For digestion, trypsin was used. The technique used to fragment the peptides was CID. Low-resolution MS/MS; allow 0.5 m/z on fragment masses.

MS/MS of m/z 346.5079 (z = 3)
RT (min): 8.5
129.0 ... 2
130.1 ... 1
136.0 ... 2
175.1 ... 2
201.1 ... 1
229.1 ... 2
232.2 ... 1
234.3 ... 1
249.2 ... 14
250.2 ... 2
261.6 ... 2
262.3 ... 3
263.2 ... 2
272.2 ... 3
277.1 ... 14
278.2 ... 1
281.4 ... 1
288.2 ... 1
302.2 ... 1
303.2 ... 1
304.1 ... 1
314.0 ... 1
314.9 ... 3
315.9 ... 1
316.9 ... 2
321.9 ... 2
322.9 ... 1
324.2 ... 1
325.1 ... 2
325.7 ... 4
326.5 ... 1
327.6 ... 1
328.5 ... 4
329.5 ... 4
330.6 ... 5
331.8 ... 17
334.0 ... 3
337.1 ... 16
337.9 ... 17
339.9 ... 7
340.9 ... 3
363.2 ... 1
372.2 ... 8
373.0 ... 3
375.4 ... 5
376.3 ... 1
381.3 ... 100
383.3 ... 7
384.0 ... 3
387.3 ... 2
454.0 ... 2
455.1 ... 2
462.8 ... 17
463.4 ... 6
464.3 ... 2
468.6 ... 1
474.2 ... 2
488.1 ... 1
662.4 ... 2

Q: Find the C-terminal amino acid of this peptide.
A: It is arginine (R).

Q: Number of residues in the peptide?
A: A total of 8 residues.

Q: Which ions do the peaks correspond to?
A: 381.3 is y6++, 337.9 is y5++, 249.2 is a2, 277.1 is b2, 372.2 is y6-H2O++, 375.4 is y3, 175.1 is y1, 376.3 is y3 isotope

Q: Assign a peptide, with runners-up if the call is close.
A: EM[Oxidation]SWIVTR
Confidence: fairly high, 90%

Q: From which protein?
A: HMG domain-containing protein (A0A8W8MPD0), residues 375 to 382.